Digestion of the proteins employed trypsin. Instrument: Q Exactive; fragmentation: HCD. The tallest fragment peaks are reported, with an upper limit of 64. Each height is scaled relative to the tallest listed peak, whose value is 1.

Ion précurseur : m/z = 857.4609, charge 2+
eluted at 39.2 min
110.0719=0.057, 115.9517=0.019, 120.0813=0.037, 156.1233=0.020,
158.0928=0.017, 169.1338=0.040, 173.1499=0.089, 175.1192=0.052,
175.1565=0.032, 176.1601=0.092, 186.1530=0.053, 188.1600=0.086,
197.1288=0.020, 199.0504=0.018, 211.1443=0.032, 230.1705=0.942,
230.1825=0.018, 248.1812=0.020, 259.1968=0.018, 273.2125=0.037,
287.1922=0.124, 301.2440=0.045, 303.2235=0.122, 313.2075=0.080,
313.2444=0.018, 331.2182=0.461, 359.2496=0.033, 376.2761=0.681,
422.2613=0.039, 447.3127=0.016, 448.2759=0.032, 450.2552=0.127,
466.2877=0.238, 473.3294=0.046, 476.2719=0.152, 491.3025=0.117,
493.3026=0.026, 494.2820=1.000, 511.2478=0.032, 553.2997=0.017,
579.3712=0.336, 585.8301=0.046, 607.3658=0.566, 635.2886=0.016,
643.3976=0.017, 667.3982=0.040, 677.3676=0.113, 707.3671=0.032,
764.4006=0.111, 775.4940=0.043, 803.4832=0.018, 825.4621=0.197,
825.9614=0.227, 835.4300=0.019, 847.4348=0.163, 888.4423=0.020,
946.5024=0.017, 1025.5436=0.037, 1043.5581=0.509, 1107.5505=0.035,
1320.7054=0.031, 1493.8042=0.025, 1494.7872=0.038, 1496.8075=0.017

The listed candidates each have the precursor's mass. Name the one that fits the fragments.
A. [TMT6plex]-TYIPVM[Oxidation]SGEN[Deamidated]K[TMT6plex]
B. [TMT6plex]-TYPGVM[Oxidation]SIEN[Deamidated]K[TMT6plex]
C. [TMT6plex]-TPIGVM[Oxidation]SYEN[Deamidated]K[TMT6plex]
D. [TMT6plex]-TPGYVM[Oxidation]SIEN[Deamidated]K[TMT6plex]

Option A: [TMT6plex]-TYIPVM[Oxidation]SGEN[Deamidated]K[TMT6plex].

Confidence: confident, 99%
Fragment ions: 169.1338 (internal PV-28) | 197.1288 (internal PV) | 211.1443 (internal IP) | 230.1705 (whole tag) | 303.2235 (a1) | 331.2182 (b1) | 359.2496 (y1-17) | 376.2761 (y1) | 466.2877 (a2) | 476.2719 (b2-18) | 491.3025 (y2) | 494.2820 (b2) | 579.3712 (a3) | 607.3658 (b3) | 677.3676 (y4) | 764.4006 (y5) | 775.4940 (a5) | 803.4832 (b5) | 825.4621 (parent-64(2+)) | 825.9614 (parent-64(2+) 13C) | 847.4348 (y6-64) | 946.5024 (y7-64) | 1043.5581 (y8-64) | 1107.5505 (y8)